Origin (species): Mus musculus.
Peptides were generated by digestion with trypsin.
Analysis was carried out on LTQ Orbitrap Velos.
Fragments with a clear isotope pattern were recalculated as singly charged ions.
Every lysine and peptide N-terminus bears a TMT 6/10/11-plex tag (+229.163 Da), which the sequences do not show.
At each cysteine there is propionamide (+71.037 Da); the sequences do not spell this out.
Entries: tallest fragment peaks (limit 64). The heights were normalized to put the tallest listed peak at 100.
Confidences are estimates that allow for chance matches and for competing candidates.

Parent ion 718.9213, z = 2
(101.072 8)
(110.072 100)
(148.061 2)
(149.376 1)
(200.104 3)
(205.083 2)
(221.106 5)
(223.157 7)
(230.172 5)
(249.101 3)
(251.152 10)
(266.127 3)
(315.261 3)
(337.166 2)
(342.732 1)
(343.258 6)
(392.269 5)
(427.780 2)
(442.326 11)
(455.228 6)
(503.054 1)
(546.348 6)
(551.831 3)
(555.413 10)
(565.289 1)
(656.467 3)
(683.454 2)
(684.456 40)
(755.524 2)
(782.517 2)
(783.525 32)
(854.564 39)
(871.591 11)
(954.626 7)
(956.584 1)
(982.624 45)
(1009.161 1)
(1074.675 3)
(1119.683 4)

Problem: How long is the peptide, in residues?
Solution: Residues: 11.

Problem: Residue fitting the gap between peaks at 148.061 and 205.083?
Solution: The match is glycine (G): gap 57.022, residue mass 57.021.

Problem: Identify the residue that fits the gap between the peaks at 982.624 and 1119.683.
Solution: Delta = 137.059; match: histidine (H) (residue mass 137.059).

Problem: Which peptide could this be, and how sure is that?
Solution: LVLEVAQHLGE (very high)

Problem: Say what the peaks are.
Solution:
- Imm-Q, 101.072
- Imm-H, 110.072
- y1, 148.061
- int AQ, 200.104
- y2, 205.083
- int HL-CO, 223.157
- cleaved tag, 230.172
- int HL, 251.152
- int QH, 266.127
- a1, 315.261
- int AQH, 337.166
- b1, 343.258
- b2, 442.326
- y4, 455.228
- b8-NH3^2+, 551.831
- b3, 555.413
- b4, 684.456
- b5, 783.525
- b6, 854.564
- a7, 954.626
- b7, 982.624
- b8, 1119.683

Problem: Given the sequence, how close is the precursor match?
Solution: m/z (calc) = 718.9192; error = +3.0 ppm.

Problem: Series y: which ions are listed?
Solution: y1, y2 and y4.

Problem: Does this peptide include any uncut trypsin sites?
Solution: No missed sites.

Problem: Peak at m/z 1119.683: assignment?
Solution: The peak at m/z 1119.683 is the ion b8, which here means the first 8 residues (LVLEVAQH), charge 1+.